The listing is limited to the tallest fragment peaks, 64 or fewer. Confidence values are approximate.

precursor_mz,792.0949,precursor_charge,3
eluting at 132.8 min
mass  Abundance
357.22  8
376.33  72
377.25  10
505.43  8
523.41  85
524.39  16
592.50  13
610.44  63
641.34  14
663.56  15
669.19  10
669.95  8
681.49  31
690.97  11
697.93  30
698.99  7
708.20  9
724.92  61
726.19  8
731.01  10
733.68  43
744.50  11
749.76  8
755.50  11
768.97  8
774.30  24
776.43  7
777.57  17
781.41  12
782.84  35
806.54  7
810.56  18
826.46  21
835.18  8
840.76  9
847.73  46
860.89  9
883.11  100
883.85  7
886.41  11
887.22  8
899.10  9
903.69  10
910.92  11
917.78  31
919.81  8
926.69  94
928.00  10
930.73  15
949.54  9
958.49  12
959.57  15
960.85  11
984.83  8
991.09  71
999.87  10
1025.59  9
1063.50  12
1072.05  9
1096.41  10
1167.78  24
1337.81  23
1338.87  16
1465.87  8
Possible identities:
1. LAPITSDPTEAAAVGAVEASFK(+229.16) | 99%
Molecular formula: C103[13C]4H173N24[15N]O35 | Calculated mass: 2373.2630 Da | Precursor error: -0.1 ppm | Bond coverage: 10 of 21 | Source protein: Pyruvate kinase PKM (Pkm, P52480) | Residues: 401-422
Interpreted peaks:
376.33: y1
523.41: y2
610.44: y3
681.49: y4
810.56: y5
1025.59: b10
1167.78: b12
1337.81: b14
697.93: b15^2+
1465.87: b16
733.68: b16^2+
782.84: b17^2+
847.73: b18^2+
883.11: b19^2+
926.69: b20^2+
505.43: y2-H2O
592.50: y3-H2O
663.56: y4-H2O
731.01: y13-H2O^2+
777.57: b8-H2O
917.78: b20-H2O^2+
377.25: y1 isotope
524.39: y2 isotope
1338.87: b14 isotope

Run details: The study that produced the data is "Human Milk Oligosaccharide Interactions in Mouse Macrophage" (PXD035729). Biological source: Mus musculus. Conditions of this sample: strain: RAW 264.7; material: macrophage cells; extract: streptavidin enrichment of probe-crosslinked proteins. The digesting enzyme was trypsin. Method used for fragmentation: CID. MS2 resolution: low (0.5 m/z tolerance).